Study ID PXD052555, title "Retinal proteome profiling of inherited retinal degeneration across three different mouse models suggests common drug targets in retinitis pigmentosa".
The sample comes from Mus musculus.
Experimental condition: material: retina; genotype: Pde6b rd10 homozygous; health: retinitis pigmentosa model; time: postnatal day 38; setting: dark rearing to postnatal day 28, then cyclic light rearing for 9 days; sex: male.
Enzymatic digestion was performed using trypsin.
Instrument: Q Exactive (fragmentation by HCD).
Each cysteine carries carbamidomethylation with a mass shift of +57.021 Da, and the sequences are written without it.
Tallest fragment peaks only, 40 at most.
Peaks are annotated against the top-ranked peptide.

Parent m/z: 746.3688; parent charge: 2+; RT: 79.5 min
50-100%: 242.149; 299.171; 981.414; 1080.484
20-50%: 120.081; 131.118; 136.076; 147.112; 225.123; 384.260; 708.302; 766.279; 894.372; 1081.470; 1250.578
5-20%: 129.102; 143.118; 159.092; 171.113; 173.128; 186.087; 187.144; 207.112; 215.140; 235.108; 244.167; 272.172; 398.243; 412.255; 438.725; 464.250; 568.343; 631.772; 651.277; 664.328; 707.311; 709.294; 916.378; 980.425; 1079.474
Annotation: 147.112 y1+, 651.277 y6+, 708.302 y7+, 894.372 y8+, 981.414 y9+, 1080.484 y10+, 1250.578 y12+, 242.149 b2+, 299.171 b3+, 412.255 b4+, 129.102 y1-H2O+, 225.123 b2-NH3+, 384.260 a4+, 143.118 int. GI-CO, 171.113 int. GI, 186.087 int. QG, 159.092 immonium W
Matches:
#1 LQGIVSWGSGCAQ[Deamidated]K - 95%
PTMs: deamidation on Q13
Chemical formula: C64H102N18O21S
Precursor error: +2.9 ppm
Bonds covered: 8 of 13
Taxon: Bos taurus
Precursor neutral mass: 1490.723 Da
Stretches of unproven order: L1-Q2, S9-Q13